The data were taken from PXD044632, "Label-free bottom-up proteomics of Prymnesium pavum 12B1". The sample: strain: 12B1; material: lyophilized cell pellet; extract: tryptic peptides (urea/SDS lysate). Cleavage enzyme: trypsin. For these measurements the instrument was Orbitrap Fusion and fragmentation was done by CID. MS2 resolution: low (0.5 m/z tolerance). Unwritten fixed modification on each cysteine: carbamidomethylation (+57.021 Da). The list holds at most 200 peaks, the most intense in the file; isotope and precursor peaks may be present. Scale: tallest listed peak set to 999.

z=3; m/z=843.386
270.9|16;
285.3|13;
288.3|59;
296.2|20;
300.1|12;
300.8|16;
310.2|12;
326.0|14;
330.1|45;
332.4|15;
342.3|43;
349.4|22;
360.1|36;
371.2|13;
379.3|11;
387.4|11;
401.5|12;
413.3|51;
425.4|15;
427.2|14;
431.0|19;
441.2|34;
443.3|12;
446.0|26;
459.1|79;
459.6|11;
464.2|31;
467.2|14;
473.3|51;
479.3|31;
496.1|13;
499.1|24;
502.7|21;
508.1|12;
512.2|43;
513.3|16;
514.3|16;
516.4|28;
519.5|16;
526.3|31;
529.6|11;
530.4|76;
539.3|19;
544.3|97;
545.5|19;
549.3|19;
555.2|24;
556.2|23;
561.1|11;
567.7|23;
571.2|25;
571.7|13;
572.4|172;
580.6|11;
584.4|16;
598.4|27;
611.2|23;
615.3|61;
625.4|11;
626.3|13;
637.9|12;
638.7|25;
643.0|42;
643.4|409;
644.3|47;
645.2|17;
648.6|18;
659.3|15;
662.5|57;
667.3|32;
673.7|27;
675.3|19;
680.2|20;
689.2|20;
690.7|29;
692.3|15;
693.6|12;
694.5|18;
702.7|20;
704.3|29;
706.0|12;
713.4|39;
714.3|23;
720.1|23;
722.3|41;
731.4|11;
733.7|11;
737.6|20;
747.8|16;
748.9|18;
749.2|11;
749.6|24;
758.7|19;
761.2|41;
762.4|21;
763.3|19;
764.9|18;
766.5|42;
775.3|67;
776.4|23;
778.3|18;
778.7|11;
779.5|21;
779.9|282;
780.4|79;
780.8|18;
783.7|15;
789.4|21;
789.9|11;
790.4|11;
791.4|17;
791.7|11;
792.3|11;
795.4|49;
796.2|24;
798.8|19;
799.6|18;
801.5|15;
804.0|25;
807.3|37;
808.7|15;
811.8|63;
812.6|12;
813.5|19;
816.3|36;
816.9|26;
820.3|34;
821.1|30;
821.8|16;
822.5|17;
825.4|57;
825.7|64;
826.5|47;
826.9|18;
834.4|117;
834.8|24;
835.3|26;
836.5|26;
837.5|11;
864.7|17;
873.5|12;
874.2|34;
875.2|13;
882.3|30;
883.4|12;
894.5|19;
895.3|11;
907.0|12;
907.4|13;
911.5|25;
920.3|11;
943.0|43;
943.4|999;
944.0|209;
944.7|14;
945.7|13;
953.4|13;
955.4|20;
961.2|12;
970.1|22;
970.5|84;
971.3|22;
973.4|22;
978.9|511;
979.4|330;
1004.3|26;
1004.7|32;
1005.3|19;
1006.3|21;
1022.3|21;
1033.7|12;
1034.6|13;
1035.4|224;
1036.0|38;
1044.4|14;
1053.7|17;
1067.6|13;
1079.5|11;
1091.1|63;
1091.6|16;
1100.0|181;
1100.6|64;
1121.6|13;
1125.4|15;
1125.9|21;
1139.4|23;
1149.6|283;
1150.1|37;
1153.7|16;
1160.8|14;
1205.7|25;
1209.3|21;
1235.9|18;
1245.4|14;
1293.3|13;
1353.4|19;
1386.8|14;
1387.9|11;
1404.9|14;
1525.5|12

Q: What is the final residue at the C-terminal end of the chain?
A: R, arginine.

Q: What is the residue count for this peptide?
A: 24 amino acid residues.

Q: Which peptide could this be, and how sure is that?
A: {"VMVEIAPDDPRGEDPASGEVDSSR": 0.99}

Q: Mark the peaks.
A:
943.4	y18 2+
978.9	y19 2+
643.4	b6
1149.6	y22 2+
779.9	y15 2+
1035.4	y20 2+
1100.0	y21 2+
572.4	b5
544.3	a5
970.5	b9
459.1	b4
644.3	b6 iso1
330.1	b3
441.2	b4-H2O
464.2	y4
971.3	b9 iso1

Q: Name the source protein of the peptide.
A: Uncharacterized protein (AB1Y20_018957, A0AB34JPW7), residues 212 to 235.

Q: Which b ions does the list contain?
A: b3, b4, b5, b6 and b9.